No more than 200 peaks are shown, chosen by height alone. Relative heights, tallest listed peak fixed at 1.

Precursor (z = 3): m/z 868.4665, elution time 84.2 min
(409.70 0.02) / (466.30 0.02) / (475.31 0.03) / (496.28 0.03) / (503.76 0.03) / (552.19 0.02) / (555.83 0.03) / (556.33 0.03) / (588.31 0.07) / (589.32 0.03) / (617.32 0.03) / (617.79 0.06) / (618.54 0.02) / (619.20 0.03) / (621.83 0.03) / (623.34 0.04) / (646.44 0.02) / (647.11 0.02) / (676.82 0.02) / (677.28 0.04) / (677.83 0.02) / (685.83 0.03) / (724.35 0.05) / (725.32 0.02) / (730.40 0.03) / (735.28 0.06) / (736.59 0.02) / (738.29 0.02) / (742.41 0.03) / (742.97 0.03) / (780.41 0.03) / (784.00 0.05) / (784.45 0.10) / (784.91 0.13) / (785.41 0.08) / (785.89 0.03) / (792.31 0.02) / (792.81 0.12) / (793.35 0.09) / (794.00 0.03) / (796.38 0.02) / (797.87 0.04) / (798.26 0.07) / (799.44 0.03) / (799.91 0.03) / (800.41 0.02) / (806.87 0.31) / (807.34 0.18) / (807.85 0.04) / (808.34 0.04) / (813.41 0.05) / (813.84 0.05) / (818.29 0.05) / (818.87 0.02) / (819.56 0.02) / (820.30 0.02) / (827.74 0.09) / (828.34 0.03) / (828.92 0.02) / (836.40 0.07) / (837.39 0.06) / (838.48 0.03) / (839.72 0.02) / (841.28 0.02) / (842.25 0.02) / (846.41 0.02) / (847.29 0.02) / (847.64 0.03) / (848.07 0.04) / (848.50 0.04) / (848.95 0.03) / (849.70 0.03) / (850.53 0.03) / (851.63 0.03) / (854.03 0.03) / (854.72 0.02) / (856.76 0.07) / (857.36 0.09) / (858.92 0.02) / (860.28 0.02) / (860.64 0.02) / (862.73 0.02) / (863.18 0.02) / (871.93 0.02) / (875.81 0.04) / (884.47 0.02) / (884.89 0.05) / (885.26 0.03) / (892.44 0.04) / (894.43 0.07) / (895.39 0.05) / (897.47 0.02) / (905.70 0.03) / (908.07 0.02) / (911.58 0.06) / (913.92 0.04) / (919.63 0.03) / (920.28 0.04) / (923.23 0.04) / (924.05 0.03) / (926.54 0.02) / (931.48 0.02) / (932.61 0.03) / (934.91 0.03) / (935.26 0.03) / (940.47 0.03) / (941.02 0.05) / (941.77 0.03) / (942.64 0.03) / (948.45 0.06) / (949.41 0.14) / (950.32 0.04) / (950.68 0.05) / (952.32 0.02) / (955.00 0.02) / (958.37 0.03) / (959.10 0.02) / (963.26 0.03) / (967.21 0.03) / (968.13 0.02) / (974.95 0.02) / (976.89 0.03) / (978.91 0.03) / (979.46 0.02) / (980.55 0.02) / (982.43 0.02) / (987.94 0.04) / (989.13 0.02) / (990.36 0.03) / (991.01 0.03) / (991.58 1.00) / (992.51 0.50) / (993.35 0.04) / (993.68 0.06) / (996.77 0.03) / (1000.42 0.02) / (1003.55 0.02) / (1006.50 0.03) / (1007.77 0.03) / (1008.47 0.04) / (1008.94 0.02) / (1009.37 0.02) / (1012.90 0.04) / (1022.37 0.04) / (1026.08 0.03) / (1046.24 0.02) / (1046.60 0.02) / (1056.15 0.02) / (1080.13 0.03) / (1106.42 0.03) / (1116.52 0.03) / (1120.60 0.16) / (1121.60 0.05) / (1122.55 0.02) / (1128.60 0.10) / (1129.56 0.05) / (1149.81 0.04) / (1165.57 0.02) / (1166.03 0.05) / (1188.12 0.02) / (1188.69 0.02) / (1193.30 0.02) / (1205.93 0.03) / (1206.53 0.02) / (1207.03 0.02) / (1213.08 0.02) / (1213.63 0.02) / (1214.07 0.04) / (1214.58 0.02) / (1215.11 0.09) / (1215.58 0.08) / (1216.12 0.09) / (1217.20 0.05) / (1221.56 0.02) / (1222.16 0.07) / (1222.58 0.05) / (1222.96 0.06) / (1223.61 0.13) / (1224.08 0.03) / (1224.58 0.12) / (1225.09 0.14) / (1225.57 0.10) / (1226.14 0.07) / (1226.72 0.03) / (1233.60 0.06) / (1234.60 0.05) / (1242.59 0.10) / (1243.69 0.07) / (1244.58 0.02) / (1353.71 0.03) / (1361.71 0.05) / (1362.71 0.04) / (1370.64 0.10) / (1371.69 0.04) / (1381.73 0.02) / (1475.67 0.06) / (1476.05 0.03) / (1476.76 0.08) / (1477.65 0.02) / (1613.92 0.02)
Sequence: [+304.2071]-PGEFTLGNIQNHPGLTSYVVR
Conf.: 0.99
Calculated monoisotopic mass: 2602.3828 Da
Error: -2.0 ppm
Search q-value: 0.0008
Neutral mass: 2602.378 Da
Order not shown by the fragments: P1-E3, F4-T5, G14-L15, S17-V20
What each peak is:
m/z 991.58: y9
m/z 992.51: y9 13C
m/z 806.87: b12(2+)
m/z 1120.60: b8
m/z 949.41: b6
m/z 1128.60: y10
m/z 1242.59: y11
m/z 1370.64: y12
m/z 1215.11: b20(2+)
m/z 827.74: y15(2+)
m/z 894.43: y8
m/z 588.31: b3
m/z 836.40: b5
m/z 1243.69: y11 13C
m/z 1233.60: b9
m/z 1475.67: b11
m/z 1121.60: b8 13C
m/z 1129.56: y10 13C
m/z 1234.60: b9 13C
m/z 724.35: y6
m/z 1361.71: b10
m/z 895.39: y8 13C
m/z 950.32: b6 13C
m/z 623.34: y5
m/z 1371.69: y12 13C
m/z 1362.71: b10 13C
m/z 1006.50: b7
m/z 589.32: b3 13C
m/z 725.32: y6 13C

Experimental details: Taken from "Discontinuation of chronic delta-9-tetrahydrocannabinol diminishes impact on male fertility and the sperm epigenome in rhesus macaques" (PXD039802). This one is from Macaca mulatta. Cleavage enzyme: trypsin. The mass spectrometer was Orbitrap Fusion. Fragment m/z values are accurate only to about 0.5.